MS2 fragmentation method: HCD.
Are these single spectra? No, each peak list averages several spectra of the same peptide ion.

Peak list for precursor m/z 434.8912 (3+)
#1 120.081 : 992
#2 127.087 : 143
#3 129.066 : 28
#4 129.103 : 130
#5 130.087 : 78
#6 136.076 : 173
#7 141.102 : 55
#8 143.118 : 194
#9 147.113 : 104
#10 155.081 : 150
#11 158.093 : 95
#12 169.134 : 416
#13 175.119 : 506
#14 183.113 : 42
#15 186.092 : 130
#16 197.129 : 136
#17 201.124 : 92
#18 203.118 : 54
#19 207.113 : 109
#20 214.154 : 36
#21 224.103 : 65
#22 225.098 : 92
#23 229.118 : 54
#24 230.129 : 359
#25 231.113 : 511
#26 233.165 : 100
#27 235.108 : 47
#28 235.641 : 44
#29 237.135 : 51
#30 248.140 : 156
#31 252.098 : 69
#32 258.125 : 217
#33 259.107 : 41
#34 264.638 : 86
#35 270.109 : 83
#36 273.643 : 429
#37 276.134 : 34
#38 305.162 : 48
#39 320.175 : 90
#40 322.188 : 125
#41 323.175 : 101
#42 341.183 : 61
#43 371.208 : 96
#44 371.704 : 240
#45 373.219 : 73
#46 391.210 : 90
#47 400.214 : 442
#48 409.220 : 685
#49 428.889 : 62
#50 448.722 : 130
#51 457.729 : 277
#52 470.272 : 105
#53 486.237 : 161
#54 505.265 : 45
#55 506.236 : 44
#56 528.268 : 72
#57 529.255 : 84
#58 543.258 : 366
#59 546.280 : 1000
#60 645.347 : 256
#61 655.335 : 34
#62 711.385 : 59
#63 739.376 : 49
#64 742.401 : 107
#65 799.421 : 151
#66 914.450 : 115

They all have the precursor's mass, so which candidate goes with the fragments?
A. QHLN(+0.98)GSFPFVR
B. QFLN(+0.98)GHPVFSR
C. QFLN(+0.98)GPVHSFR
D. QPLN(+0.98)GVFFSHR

C, that is, QFLN(+0.98)GPVHSFR.

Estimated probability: 0.99
Fragment matches: immonium F (120.081), int. GP-CO (127.087), int. GP (155.081), y1-NH3 (158.093), int. PV-CO (169.134), y1 (175.119), int. PV (197.129), int. LN(+0.98)-CO (201.124), int. SF-CO (207.113), int. HS (225.098), int. LN(+0.98) (229.118), int. SF (235.108), int. VH (237.135), a2 (248.140), b2-H2O (258.125), b2-NH3 (259.107), y4-H2O++ (264.638), int. N(+0.98)GP (270.109), y4++ (273.643), b2 (276.134), y2-NH3 (305.162), y2 (322.188), y5++ (323.175), b3-H2O (371.208), y6++ (371.704), y3-H2O (391.210), y7++ (400.214), y3 (409.220), prec-H2O+++ (428.889), y8-H2O++ (448.722), y8++ (457.729), b4-H2O (486.237), y9-H2O++ (505.265), y4-H2O (528.268), y4-NH3 (529.255), b5-H2O (543.258), y4 (546.280), y5 (645.347), b7-H2O (739.376), y6 (742.401), y7 (799.421), y8 (914.450)